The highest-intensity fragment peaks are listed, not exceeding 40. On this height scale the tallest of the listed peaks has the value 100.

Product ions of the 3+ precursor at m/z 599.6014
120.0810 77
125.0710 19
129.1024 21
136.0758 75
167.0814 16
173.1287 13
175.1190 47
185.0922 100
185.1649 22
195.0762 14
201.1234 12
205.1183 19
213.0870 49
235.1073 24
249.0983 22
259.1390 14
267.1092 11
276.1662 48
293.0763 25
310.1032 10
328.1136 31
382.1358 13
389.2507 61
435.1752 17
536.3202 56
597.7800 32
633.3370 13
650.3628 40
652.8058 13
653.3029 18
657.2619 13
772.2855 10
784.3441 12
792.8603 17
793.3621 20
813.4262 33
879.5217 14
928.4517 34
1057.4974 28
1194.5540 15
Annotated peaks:
  185.0922 a2
  120.0810 F immonium
  136.0758 Y immonium
  389.2507 y3
  536.3202 y4
  213.0870 b2
  276.1662 y2
  175.1190 y1
  650.3628 y5
  928.4517 y7
  813.4262 y6
  597.7800 y9(2+)
  328.1136 b3
  1057.4974 y8
  249.0983 internal HE-H2O
  793.3621 y12(2+)+i
  653.3029 y10-NH3(2+)
  435.1752 b7(2+)
  792.8603 y12(2+)
  1194.5540 y9
  259.1390 y2-NH3
  195.0762 b2-H2O
  652.8058 y10-H2O(2+)
  382.1358 internal HED
  633.3370 y5-NH3
  784.3441 y12-NH3(2+)
  267.1092 internal HE
  310.1032 b3-H2O
Best hit: DPDFQHEDYNFLTR - almost certain
Theoretical neutral mass: 1795.7802 Da | Error: +1.2 ppm | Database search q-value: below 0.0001 | Neutral mass: 1795.782 Da | Order taken from the database: D1-P2, F4-Q5

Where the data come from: Species: Mus musculus. Recorded for this sample: material: kidney mitochondrial membranes; genotype: wild type; health: healthy; time: age 4-5 weeks. The protease used was trypsin. Spectra were acquired by HCD fragmentation; the instrument was Q Exactive HF.